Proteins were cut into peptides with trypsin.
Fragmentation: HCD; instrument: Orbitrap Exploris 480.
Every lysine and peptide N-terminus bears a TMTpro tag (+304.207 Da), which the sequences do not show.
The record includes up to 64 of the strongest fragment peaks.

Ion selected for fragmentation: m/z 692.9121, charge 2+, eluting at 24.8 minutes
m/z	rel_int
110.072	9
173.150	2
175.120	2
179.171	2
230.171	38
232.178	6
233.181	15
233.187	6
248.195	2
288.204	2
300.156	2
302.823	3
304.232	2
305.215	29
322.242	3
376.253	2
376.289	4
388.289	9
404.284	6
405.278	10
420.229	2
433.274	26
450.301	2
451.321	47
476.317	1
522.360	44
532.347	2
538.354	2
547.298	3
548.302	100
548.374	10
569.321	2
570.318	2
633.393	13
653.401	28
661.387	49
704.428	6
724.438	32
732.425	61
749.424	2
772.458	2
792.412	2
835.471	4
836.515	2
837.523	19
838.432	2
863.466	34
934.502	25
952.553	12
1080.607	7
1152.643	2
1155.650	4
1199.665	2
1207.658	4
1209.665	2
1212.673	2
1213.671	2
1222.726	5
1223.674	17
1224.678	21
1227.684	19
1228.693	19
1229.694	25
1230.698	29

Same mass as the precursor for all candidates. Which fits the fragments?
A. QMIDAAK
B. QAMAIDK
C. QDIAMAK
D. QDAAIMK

QDIAMAK, choice C.

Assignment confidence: 0.99
Interpreted peaks: 300.156 (internal DIA) | 305.215 (whole tag) | 405.278 (a(1)) | 433.274 (b(1)) | 451.321 (y(1)) | 522.360 (y(2)) | 548.302 (b(2)) | 633.393 (a(3)) | 653.401 (y(3)) | 661.387 (b(3)) | 704.428 (a(4)) | 724.438 (y(4)) | 732.425 (b(4)) | 835.471 (a(5)) | 837.523 (y(5)) | 863.466 (b(5)) | 934.502 (b(6)) | 952.553 (y(6))